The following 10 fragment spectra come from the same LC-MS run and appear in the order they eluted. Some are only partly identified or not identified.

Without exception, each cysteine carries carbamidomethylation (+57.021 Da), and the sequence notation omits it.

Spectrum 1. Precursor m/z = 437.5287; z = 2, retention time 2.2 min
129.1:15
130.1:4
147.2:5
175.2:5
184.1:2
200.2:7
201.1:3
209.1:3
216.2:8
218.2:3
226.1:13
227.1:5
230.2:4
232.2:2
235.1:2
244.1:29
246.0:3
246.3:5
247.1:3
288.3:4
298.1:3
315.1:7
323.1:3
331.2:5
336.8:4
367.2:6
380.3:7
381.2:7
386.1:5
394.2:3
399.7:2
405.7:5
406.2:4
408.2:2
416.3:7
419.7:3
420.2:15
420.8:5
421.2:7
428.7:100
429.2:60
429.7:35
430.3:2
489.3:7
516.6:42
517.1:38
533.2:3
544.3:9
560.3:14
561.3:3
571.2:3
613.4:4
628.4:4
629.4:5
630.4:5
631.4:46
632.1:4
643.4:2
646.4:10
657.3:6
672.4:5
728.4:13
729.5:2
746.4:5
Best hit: no peptide assigned

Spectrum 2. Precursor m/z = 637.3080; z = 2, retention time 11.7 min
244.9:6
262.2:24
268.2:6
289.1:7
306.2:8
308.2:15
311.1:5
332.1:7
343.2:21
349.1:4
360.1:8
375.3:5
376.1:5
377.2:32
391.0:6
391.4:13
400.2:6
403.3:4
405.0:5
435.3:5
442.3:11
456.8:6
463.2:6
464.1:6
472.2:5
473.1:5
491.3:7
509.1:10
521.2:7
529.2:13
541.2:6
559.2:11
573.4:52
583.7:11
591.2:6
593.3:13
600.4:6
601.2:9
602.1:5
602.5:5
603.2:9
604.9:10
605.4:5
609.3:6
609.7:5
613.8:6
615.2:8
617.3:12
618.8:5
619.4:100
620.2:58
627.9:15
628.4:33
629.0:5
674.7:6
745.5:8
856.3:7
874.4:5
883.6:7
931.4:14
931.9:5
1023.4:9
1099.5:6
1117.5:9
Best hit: RADGEPTEATAR (0.75)
Labelled peaks: 343.2: b(3) | 529.2: b(5) | 559.2: y(11)²⁺ | 609.3: b(6)-NH3 | 628.4: p-H2O²⁺ | 874.4: y(8) | 931.4: y(9) | 1117.5: y(11)

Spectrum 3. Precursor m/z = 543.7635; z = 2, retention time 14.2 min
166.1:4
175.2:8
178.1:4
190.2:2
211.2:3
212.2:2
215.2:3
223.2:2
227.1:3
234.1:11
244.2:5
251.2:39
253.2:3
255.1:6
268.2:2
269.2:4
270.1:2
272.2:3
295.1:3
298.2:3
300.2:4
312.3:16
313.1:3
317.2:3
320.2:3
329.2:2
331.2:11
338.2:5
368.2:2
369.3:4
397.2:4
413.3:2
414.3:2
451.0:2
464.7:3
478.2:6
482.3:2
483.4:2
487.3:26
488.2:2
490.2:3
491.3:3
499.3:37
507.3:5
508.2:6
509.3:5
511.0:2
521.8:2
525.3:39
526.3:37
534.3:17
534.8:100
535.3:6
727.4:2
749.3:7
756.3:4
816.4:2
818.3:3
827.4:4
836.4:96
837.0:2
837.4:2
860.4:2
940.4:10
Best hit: IHSCEEAIK (0.95)
Labelled peaks: 223.2: a(2) | 234.1: b(2)-NH3 | 251.2: b(2) | 295.1: y(5)²⁺ | 320.2: b(3)-H2O | 331.2: y(3) | 338.2: b(3) | 487.3: y(8)²⁺ | 534.8: p-H2O²⁺ | 749.3: y(6) | 756.3: b(6) | 818.3: y(7)-H2O | 827.4: b(7) | 836.4: y(7) | 940.4: b(8)

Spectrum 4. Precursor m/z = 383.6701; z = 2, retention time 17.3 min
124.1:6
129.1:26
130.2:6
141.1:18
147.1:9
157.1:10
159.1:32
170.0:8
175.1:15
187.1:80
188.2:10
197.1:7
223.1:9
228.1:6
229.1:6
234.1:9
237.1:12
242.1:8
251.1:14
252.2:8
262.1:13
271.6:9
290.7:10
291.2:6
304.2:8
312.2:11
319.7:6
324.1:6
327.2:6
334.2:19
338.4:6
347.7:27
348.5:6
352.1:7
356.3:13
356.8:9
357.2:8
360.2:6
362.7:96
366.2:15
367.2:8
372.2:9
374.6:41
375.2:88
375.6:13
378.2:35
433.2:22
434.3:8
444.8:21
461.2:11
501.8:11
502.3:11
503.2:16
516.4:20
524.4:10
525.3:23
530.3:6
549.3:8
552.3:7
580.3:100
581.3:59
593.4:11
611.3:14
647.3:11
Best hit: unknown

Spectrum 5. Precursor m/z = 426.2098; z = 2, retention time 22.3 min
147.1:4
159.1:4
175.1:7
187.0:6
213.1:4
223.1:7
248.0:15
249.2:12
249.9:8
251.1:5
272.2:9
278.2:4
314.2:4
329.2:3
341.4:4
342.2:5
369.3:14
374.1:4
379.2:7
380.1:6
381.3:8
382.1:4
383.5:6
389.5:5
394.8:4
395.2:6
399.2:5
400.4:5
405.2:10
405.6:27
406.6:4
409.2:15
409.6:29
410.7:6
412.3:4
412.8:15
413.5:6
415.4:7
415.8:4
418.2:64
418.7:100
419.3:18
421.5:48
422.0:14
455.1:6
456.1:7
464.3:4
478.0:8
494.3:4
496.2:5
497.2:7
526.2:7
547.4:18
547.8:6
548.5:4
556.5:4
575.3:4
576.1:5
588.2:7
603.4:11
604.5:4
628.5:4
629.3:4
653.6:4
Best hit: no reliable match

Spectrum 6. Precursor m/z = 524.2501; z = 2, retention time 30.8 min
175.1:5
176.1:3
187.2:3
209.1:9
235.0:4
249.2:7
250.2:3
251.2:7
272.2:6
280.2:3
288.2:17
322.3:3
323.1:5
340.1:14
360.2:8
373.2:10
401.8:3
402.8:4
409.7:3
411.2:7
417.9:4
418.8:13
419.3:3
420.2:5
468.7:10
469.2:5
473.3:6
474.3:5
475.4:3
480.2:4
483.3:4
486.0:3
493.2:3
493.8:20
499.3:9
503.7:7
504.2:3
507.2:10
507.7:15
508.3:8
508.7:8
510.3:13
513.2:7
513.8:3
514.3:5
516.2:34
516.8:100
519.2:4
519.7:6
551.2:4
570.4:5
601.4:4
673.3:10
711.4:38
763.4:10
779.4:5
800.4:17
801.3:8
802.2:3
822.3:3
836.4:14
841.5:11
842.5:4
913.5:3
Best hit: unassigned

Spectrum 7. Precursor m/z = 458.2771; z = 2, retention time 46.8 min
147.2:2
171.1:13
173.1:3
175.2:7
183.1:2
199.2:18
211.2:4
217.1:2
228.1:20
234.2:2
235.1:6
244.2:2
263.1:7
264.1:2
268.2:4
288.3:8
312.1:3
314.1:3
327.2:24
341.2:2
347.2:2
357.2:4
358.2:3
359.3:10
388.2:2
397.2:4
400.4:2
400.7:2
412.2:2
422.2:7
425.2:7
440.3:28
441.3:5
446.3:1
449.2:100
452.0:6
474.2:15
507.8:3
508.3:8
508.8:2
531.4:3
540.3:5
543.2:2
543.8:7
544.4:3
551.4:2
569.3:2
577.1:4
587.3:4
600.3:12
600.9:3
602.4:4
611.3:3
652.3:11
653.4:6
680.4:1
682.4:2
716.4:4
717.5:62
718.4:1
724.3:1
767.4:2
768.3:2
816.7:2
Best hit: VVDAALISK (0.85)
Labelled peaks: 171.1: a(2) | 199.2: b(2) | 217.1: y(2)-NH3 | 314.1: b(3) | 359.3: y(7)²⁺ | 449.2: p-H2O²⁺ | 531.4: y(5) | 551.4: b(6)-H2O | 569.3: b(6) | 602.4: y(6) | 717.5: y(7) | 718.4: y(7) 13C

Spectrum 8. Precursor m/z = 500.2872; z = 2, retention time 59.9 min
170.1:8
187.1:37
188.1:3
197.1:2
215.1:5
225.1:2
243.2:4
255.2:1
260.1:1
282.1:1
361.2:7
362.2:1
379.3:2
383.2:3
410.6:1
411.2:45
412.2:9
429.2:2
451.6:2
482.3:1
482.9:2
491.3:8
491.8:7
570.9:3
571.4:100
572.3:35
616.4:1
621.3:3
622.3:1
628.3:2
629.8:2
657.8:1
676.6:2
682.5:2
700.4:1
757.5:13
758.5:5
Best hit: EIGEPITIK (0.95)
Labelled peaks: 215.1: a(2) | 361.2: y(3) | 362.2: y(3) 13C | 411.2: b(4)-H2O | 412.2: b(4)-H2O 13C | 429.2: b(4) | 491.3: p-H2O²⁺ | 571.4: y(5) | 572.3: y(5) 13C | 621.3: b(6)-H2O | 622.3: b(6)-H2O 13C | 757.5: y(7) | 758.5: y(7) 13C

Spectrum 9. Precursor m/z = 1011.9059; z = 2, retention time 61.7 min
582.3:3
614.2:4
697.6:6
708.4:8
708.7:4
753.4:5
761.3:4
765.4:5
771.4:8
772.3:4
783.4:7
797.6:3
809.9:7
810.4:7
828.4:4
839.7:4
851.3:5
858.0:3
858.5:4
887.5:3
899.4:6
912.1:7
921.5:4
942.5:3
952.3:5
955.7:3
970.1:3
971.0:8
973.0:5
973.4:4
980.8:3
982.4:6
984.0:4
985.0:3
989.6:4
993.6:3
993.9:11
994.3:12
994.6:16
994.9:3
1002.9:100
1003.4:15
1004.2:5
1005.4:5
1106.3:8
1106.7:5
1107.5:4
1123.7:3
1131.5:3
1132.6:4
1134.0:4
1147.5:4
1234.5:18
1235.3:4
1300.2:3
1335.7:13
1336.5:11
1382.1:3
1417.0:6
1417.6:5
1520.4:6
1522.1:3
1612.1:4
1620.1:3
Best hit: unassigned

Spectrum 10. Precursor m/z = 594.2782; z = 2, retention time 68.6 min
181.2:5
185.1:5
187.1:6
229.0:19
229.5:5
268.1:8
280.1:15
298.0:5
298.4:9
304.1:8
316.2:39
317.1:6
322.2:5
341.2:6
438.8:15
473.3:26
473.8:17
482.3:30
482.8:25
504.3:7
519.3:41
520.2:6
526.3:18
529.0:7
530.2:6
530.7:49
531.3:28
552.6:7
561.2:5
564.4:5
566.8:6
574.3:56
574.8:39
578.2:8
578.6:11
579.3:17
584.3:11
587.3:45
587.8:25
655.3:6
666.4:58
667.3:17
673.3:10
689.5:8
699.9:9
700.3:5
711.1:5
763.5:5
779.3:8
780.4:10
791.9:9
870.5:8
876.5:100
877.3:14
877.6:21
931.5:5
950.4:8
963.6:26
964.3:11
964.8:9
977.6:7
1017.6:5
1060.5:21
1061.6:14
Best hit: no peptide assigned

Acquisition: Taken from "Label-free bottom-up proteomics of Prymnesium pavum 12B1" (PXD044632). Sampled organism(s): Prymnesium parvum. The peptides come from proteins digested with trypsin. MS2 spectra: CID, acquired on Orbitrap Fusion. Fragments were measured at unit resolution, so match them within 0.5 m/z.